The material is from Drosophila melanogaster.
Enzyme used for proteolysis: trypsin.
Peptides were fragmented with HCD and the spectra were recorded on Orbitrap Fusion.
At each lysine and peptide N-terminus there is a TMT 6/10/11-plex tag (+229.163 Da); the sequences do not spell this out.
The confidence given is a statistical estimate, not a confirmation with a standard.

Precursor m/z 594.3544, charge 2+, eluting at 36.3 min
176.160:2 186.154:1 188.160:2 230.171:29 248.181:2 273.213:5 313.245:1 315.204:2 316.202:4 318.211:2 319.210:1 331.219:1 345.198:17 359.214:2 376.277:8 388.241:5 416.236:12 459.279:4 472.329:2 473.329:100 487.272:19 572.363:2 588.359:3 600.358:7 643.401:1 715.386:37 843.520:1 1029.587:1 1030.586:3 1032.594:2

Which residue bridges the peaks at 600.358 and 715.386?
The peaks are 115.028 apart, matching aspartate (D) with residue mass 115.027.

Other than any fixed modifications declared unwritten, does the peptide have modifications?
No modifications to list.

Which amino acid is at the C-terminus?
Lysine, K.

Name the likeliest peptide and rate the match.
#1 DAAIDPK, 99%

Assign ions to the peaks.
230.171	tag ion
345.198	b1
376.277	y1
388.241	a2
416.236	b2
459.279	a3
473.329	y2
487.272	b3
572.363	a4
588.359	y3
600.358	b4
715.386	b5
843.520	y6

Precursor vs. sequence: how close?
The calculated m/z comes out at 594.3554, for an error of -1.8 ppm.

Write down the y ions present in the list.
y1, y2, y3 and y6.

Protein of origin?
LP08340p (A9UNH0), residues 357 to 363 (other genes whose proteins hold it: 1).

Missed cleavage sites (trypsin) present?
No missed cleavages.